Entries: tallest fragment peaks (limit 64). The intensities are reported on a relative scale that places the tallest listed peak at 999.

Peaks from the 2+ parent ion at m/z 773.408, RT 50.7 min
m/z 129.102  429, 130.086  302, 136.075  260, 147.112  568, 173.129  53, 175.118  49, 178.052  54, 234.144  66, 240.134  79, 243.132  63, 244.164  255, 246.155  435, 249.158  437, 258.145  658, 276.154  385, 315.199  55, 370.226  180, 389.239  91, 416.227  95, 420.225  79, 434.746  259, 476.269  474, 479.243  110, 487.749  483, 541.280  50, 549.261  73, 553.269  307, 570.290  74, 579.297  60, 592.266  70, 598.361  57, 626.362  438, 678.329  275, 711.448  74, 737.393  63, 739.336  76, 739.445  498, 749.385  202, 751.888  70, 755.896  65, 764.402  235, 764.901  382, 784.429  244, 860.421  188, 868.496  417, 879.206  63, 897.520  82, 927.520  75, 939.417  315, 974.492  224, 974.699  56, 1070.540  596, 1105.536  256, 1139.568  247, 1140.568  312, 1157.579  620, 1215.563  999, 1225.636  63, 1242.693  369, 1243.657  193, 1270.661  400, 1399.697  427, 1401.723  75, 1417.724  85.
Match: RATSPLLESDSIEK
Estimated confidence: very strong, 99%
Alternative assignments: none
PTMs: none | Monoisotopic mass: 1544.8046 Da | Share of listed intensity explained: 56% | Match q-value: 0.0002 | Source protein: Proteasome subunit alpha type-5 (PUP2, P32379) | Protein positions: 53-66 | Neutral mass: 1544.801 Da | Stretches of unproven order: R1-S4, P5-L6, S9-D10
Interpreted peaks:
258.145  y2-H2O
1157.579  b11
1070.540  b10
147.112  y1
739.445  b7
476.269  y4
626.362  b6
129.102  y1-H2O
1399.697  b13
868.496  b8
1270.661  b12
276.154  y2
764.901  prec-NH3++
1140.568  b11-H2O 13C
130.086  y1-NH3
678.329  y6
434.746  b8++
1139.568  b11-H2O
764.402  prec-H2O++
370.226  b7++
416.227  b4
389.239  y3
711.448  a7
570.290  b11-H2O++
243.132  int. LE
579.297  b11++
598.361  a6

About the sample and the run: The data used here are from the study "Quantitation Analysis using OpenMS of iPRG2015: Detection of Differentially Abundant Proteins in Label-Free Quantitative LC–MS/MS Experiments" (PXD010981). The sample originates from Saccharomyces cerevisiae. Sample details: strain: S288c (ATCC 204508); material: tryptic digest of whole cells with spiked-in protein digests; spike-in mixture: sample 1. Proteins were cut into peptides with trypsin. Recorded with HCD fragmentation (instrument: Q Exactive).